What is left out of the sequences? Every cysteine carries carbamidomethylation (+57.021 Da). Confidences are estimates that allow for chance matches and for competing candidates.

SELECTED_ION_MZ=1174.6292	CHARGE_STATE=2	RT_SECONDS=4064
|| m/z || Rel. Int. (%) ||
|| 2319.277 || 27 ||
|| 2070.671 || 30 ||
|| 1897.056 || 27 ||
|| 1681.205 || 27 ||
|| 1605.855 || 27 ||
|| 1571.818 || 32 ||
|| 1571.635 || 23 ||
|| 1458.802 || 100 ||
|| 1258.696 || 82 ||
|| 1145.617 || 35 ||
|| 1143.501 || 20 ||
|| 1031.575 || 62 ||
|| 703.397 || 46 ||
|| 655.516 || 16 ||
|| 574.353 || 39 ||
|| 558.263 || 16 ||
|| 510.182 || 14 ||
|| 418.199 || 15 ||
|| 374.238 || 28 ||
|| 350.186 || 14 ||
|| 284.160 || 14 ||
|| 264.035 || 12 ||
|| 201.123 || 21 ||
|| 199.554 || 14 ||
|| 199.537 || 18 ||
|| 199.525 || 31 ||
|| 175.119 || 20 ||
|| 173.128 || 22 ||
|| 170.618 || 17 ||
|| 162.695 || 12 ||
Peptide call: TVTANQQFSILNSQIESLNIK - 0.90
Monoisotopic mass: 2347.2383 Da
Mass error: +2.3 ppm
Matched intensity: 52%
Protein match: Putative prefoldin subunit (G4VL14)
Position in protein: 17-37
Neutral mass: 2347.244 Da
Order not fixed by the main ion series: T1-V2, T3-F8, S9-I10, S13-I15, S17-L18, N19-K21
Annotated peaks:
a2: 173.128
b2: 201.123
b3-H2O: 284.160
y3: 374.238
y5: 574.353
y6: 703.397
y9: 1031.575
y10: 1145.617
y11: 1258.696
y13: 1458.802

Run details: In terms of species, the sample is from Schistosoma mansoni. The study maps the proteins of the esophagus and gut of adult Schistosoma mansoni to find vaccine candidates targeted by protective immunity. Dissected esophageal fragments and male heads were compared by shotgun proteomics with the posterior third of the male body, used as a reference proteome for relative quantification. Sample details: material: esophageal fragment; time: adult, 45 days after mouse infection. The proteins had been digested by trypsin.